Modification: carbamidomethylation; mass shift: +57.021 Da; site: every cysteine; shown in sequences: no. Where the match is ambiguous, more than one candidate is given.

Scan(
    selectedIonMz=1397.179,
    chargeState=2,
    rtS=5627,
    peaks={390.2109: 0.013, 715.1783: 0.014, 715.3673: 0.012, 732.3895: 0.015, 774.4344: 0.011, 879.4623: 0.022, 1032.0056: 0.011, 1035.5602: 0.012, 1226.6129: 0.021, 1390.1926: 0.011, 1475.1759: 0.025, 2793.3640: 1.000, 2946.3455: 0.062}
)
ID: NLDLYLFGVGDDVNQEDINGLVSQR
Probability: 60%
Labelled peaks: y(3) at 390.2109; b(6)-NH3 at 715.3673; b(6) at 732.3895; b(7) at 879.4623; b(9) at 1035.5602; precursor at 2793.3640

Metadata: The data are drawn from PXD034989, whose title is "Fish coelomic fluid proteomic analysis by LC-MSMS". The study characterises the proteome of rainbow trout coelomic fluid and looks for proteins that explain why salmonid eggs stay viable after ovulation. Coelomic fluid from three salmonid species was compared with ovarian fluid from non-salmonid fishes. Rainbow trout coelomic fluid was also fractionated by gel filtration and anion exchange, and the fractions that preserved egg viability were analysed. Digested with trypsin. The mass spectrometer used for acquisition was timsTOF Pro.